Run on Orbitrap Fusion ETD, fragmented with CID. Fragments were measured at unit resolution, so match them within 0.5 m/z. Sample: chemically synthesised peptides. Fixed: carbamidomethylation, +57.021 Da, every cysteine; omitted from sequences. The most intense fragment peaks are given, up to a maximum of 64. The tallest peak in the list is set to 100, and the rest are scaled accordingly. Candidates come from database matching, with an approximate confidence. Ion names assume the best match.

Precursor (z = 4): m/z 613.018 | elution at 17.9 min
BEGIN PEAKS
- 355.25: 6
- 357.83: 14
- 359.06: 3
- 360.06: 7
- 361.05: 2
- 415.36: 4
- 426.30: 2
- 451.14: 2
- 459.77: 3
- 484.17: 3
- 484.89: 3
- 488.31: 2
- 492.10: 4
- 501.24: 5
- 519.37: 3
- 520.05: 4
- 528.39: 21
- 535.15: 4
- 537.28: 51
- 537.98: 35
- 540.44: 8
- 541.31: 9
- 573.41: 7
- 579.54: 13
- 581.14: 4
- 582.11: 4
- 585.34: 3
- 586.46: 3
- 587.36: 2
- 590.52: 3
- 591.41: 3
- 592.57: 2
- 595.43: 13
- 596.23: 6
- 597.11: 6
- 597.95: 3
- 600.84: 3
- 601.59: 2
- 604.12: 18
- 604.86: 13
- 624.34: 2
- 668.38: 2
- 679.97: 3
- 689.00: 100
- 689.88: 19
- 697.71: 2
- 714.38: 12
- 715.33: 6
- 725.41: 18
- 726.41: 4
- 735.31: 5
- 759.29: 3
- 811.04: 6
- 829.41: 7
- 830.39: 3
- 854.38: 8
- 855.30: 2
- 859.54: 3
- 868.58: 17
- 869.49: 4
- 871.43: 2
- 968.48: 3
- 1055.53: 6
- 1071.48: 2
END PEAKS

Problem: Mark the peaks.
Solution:
| m/z | ion |
|---|---|
| 357.83 | y6++ |
| 488.31 | y4 |
| 537.28 | y9++ |
| 541.31 | b15+++ |
| 579.54 | b16+++ |
| 624.34 | b12++ |
| 689.00 | b13++ |
| 714.38 | y6 |
| 715.33 | y6 13C |
| 829.41 | y7 |
| 830.39 | y7 13C |
| 868.58 | b16++ |

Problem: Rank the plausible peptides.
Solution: {"PAHNSHPTTCSGEPM[+15.9949]DPEEIAR": "99%"}

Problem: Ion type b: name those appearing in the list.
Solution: b12, b13, b15 and b16.

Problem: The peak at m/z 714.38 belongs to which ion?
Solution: The peak at m/z 714.38 is the ion y6, which here means the last 6 residues (PEEIAR), charge 1+.